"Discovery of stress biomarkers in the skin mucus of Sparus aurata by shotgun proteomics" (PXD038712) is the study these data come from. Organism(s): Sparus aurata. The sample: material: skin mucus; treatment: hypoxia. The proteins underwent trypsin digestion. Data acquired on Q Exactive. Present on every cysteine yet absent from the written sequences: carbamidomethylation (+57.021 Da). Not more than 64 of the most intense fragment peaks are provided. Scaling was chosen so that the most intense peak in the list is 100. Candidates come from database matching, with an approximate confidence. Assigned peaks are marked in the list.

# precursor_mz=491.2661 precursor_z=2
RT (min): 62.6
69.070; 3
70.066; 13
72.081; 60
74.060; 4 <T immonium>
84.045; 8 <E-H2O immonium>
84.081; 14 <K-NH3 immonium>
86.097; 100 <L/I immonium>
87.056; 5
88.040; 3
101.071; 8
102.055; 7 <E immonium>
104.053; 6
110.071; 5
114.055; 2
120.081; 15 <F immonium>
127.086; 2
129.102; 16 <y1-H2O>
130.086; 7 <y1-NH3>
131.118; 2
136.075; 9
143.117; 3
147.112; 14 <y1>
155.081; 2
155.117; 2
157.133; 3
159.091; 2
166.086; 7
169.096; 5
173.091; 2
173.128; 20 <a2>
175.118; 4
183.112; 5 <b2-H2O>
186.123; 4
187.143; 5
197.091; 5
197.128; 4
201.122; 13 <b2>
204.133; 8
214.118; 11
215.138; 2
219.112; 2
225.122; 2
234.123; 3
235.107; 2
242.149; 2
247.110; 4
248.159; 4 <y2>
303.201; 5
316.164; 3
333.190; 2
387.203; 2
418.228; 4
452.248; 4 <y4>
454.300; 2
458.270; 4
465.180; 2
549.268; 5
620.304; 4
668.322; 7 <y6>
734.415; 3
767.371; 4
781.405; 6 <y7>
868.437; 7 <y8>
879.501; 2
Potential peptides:
#1 ISLSEGFTK 0.99
Modifications: none
Cleavages seen: 6 of 8
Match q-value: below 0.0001
Organism: Sparus aurata
Measured neutral mass: 980.518 Da
Apparently also in the isolation window: VNFAMDVGK, 2+, precursor 490.75. Ions: 204.133 y2, 214.118 b2, 303.201 y3, 418.228 y4, 549.268 y5, 620.304 y6, 767.371 y7